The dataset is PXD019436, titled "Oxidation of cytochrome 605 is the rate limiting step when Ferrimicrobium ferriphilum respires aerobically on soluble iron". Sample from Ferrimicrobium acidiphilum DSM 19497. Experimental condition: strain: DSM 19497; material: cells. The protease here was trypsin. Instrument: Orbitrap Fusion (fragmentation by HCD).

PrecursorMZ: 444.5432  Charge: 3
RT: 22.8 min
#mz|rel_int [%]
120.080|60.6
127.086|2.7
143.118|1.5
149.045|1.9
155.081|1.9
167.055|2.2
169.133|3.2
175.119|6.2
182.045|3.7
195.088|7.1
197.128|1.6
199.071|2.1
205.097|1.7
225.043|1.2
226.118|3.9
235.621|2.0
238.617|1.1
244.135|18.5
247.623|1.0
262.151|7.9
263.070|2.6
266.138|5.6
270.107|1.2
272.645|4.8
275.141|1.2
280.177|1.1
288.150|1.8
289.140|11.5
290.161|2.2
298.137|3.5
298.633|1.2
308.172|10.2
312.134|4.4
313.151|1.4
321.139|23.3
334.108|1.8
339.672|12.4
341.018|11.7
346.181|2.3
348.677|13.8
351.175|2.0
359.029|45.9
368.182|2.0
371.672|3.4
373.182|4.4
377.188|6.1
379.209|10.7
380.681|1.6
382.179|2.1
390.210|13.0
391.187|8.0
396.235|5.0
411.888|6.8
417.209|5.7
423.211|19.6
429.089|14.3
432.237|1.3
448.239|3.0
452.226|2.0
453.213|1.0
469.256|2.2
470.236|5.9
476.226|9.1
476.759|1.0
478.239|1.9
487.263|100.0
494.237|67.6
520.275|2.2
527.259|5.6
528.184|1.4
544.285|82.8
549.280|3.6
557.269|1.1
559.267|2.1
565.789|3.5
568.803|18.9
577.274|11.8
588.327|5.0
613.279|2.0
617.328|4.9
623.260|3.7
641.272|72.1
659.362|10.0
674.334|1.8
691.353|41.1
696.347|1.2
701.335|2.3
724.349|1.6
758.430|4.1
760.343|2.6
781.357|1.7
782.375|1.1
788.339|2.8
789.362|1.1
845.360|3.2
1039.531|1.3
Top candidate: HGIADM(+15.99)FGPQSR, 99%
Formula: C56H86N18O18S
Theoretical neutral mass: 1330.6088 Da
Precursor mass error: -0.8 ppm
Bond coverage: 10 of 11
From protein: Pyruvate dehydrogenase E1 component (aceE, A0A0D8FY29)
Position in protein: 730-741
Neutral mass: 1330.608 Da
Peak identities:
| m/z | ion |
|---|---|
| 120.080 | immonium F |
| 127.086 | internal-GP-CO |
| 155.081 | internal-GP |
| 175.119 | y1 |
| 195.088 | b2 |
| 205.097 | internal-FG |
| 226.118 | internal-PQ |
| 235.621 | y4-NH3++ |
| 238.617 | b5-H2O++ |
| 244.135 | y4++ |
| 247.623 | b5++ |
| 262.151 | y2 |
| 263.070 | internal-DM(+15.99) |
| 272.645 | y5++ |
| 280.177 | a3 |
| 290.161 | b3-H2O |
| 308.172 | b3 |
| 312.134 | b6-H2O++ |
| 313.151 | internal-PQS |
| 321.139 | b6++ |
| 334.108 | internal-ADM(+15.99) |
| 346.181 | y6++ |
| 373.182 | y3-NH3 |
| 379.209 | b4 |
| 390.210 | y3 |
| 423.211 | precursor-CH4SO+++ |
| 469.256 | y4-H2O |
| 470.236 | y4-NH3 |
| 476.226 | b5-H2O |
| 487.263 | y4 |
| 494.237 | b5 |
| 527.259 | y5-NH3 |
| 544.285 | y5 |
| 577.274 | b6-CH4SO |
| 613.279 | a6 |
| 623.260 | b6-H2O |
| 641.272 | b6 |
| 691.353 | y6 |
| 760.343 | a7 |
| 788.339 | b7 |
| 845.360 | b8 |